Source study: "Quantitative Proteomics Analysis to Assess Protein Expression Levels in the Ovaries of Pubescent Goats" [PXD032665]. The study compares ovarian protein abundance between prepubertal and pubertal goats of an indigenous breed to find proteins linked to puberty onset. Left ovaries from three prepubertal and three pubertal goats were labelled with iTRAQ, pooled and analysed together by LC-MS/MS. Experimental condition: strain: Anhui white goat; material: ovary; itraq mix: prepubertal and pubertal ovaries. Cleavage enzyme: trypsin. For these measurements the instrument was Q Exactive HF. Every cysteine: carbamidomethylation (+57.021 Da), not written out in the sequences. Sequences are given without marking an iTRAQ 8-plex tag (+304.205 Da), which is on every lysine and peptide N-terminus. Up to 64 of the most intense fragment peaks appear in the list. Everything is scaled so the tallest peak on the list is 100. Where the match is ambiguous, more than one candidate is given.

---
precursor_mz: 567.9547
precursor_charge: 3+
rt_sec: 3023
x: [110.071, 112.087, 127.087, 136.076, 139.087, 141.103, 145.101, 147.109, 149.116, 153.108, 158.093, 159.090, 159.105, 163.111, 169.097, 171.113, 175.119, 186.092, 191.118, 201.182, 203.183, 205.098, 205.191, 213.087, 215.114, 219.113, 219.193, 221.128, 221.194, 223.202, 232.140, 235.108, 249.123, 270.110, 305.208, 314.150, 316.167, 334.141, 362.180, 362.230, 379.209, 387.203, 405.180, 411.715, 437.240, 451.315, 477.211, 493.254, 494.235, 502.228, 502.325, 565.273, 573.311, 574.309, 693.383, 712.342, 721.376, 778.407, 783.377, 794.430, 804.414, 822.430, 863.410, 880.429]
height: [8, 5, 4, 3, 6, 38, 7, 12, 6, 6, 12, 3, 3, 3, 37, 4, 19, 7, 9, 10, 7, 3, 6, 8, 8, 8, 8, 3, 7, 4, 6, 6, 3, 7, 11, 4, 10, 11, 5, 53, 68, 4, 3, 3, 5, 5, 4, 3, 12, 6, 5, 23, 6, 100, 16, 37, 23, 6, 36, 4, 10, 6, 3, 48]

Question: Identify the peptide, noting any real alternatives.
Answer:
* GPDFTPAFADFGR, 99%

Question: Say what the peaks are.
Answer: b3 (574.309), y3 (379.209), b1 (362.230), y8 (880.429), PA-CO internal (141.103), PA internal (169.097), y6 (712.342), y7 (783.377), b4 (721.376), y5 (565.273), y1 (175.119), a4 (693.383), y1-NH3 (158.093), y4 (494.235), FAD internal (334.141), b5-H2O (804.414), PAF internal (316.167), AF-CO internal (191.118), AF internal (219.113), y2-NH3 (215.114), PD internal (213.087), y2 (232.140), b5 (822.430), PAFAD internal (502.228), y3-NH3 (362.180), immonium R-NH3 (112.087), y4-NH3 (477.211), a5 (794.430), PAFA internal (387.203), FT-CO internal (221.128), AFAD internal (405.180), FT internal (249.123), FG internal (205.098), y8-NH3 (863.410)

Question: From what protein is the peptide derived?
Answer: Eukaryotic translation initiation factor 4 gamma 3 (A0A8C2SA37), residues 737 to 749; it is shared, with other genes numbering 9.

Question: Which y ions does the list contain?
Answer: y1, y2, y3, y4, y5, y6, y7 and y8.